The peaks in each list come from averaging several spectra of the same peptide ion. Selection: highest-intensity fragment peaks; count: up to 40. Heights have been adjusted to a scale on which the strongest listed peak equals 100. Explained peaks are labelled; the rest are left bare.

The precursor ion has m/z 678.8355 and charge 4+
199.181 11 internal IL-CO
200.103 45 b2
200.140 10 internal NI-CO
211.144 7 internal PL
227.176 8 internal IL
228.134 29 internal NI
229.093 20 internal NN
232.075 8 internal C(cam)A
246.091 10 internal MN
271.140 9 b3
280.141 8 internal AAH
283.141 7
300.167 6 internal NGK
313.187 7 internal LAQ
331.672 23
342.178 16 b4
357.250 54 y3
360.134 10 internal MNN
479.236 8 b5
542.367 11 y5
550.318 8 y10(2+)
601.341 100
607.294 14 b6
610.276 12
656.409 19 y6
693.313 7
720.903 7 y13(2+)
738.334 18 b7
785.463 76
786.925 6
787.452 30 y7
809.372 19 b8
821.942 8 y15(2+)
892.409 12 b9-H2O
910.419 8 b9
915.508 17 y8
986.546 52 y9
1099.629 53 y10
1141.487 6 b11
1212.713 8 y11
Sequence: AQAAHQMATC(cam)AMNNILAQMNGKPLK, 0.99
PTMs: carbamidomethylation on C10
Chemical formula: C112H190N36O34S4
Bonds covered: 19 of 24
Protein: Type II NADH:quinone oxidoreductase (ndh, P00393)
Position in protein: 331-355
Organism: Escherichia coli

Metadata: In terms of species, the sample is from Escherichia coli. The fragments were produced by HCD.